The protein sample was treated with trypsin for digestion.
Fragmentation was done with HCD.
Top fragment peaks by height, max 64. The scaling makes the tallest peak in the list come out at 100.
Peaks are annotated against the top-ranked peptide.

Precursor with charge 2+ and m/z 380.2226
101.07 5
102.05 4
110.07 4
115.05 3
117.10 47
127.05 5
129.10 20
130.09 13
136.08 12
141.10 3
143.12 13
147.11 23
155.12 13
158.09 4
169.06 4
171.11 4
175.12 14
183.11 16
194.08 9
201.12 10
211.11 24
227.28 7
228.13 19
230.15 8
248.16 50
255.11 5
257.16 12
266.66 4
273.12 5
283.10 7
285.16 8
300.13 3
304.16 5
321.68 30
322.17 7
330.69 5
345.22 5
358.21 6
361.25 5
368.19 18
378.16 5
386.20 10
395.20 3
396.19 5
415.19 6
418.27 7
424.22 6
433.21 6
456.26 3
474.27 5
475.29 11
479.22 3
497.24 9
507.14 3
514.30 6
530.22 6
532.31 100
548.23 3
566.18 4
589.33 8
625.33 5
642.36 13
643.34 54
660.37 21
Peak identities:
mz,ion
532.31,y6
643.34,y7-NH3
248.16,y2
321.68,y7-H2O 2+
211.11,b2-NH3
147.11,y1
660.37,y7
129.10,y1-H2O
228.13,b2
130.09,y1-NH3
642.36,y7-H2O
143.12,internal GL-CO
257.16,a3
475.29,y5
201.12,y4-NH3 2+
230.15,y2-H2O
285.16,b3
418.27,y4
322.17,y7-NH3 2+
514.30,y6-H2O
101.07,immonium Q
361.25,y3
330.69,y7 2+
171.11,internal GL
266.66,y6 2+
115.05,internal GG
300.13,internal QGGG
Match: VQGGGLTK 0.99
Formula: C32H58N10O11
Mass error: +2.6 ppm
Share of listed intensity explained: 63%
Neutral mass: 758.431 Da
Cleavage: one end was not made by the enzyme
Residues whose order the peaks leave open: none